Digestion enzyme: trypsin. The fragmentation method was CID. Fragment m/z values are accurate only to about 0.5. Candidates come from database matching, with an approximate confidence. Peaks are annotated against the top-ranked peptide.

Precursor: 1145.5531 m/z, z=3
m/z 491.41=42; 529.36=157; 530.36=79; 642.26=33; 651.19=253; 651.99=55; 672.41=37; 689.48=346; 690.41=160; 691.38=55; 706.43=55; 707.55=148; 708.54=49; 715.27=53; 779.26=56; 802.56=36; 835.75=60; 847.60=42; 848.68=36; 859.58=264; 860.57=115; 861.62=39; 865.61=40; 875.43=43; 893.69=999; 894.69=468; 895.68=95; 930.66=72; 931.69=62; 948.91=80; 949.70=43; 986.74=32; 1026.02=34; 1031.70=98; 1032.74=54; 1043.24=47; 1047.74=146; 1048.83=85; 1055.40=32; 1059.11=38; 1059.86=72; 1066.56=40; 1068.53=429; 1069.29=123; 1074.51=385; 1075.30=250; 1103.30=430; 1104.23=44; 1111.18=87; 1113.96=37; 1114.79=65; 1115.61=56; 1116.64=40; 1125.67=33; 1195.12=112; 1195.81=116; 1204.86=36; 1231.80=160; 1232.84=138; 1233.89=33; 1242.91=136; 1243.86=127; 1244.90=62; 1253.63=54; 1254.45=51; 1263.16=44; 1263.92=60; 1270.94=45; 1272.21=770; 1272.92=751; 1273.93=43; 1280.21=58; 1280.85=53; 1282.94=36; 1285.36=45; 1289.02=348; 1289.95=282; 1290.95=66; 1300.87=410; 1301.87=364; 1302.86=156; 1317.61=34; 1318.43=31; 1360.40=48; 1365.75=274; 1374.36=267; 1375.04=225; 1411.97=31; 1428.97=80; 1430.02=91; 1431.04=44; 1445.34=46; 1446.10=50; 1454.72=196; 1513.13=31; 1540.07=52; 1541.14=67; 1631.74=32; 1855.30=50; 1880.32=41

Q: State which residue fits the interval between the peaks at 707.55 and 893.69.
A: Measured gap 186.14 versus residue mass 186.08: a match to tryptophan (W).

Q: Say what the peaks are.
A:
* 529.36 = y5
* 689.48 = y6 +C(+57.02)
* 802.56 = y7 +L
* 859.58 = y8 +G
* 930.66 = y9 +A
* 1031.70 = y10 +T
* 1300.87 = y13 +PGD
* 651.19 = y13(2+)
* 1428.97 = y14 +Q
* 779.26 = y15(2+) +Q
* 835.75 = y16(2+) +L
* 948.91 = y18(2+) +PE
* 491.41 = b1 +(+304.21)-W
* 707.55 = b3 +SE
* 893.69 = b4 +W
* 1047.74 = b6 +PG
* 1231.80 = b8 +PS
* 1540.07 = b12
* 1289.02 = b22(2+)
* 672.41 = y6-NH3
* 865.61 = a4
* 690.41 = y6 M+1
* 708.54 = b3 M+1
* 860.57 = y8 M+1
* 894.69 = b4 M+1
* 1032.74 = y10 M+1
* 1048.83 = b6 M+1
* 1232.84 = b8 M+1
* 1301.87 = y13 M+1

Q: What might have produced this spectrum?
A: (+304.21)-WSEWPGPSGPPGPELQQPGDTAGLC(+57.02)PADAR (secure, 99%)

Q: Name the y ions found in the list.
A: y5, y6, y7, y8, y9, y10, y13, y14, y15, y16 and y18.

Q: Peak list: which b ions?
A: b1, b3, b4, b6, b8, b12 and b22.

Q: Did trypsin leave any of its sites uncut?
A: No missed cleavages.